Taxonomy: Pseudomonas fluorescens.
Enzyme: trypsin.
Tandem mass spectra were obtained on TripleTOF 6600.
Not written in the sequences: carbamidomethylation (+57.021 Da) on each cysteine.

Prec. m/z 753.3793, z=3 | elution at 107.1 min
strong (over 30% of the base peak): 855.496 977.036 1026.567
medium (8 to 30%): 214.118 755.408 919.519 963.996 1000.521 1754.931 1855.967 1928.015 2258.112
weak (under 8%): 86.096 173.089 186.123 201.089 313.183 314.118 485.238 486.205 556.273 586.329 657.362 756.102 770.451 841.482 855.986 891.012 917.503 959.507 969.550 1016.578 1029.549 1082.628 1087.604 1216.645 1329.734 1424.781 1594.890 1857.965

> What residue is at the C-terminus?
Lysine (K)

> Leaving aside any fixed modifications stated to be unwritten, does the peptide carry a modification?
The answer is no.

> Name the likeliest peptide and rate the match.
{"EAMATCAVDNLLQALAGERPK": "99%"}

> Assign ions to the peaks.
86.096: Imm-L/I | 173.089: a2 | 201.089: b2 | 314.118: b3-H2O | 486.205: b5-H2O | 586.329: y5 | 657.362: y6 | 770.451: y7 | 841.482: y8 | 963.996: y18++ | 969.550: y9 | 1082.628: y10 | 1424.781: y13 | 1594.890: y15 | 1754.931: y16 | 1855.967: y17 | 2258.112: prec